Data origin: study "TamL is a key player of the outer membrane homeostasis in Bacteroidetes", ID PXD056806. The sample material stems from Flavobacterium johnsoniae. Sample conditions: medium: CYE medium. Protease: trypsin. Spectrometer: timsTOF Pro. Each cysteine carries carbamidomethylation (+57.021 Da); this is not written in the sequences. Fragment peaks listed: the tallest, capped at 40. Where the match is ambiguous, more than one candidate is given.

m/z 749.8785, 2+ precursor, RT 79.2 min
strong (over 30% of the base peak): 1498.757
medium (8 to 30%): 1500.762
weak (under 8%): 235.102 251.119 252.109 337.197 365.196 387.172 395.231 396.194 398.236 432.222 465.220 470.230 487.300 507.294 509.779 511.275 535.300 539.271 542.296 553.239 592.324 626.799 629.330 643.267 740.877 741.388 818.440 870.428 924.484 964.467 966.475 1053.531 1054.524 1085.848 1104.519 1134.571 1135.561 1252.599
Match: HGGLGLGFMSFFTK
Estimated confidence: 99%
Formula: C71H103N17O17S | Monoisotopic mass: 1497.7439 Da | Explained intensity: 65% | Bonds covered: 8 of 13 | Precursor neutral mass: 1497.742 Da | Order not shown by the fragments: H1-G3, F8-M9, F12-K14
Fragment annotation: 395.231 (y3) | 542.296 (y4) | 629.330 (y5) | 964.467 (y8) | 539.271 (y9^2) | 1134.571 (y10) | 252.109 (b3) | 365.196 (b4) | 535.300 (b6) | 592.324 (b7) | 870.428 (b9) | 1104.519 (b11) | 470.230 (b10-H2O^2) | 337.197 (a4) | 740.877 (precursor-H2O^2) | 1498.757 (precursor)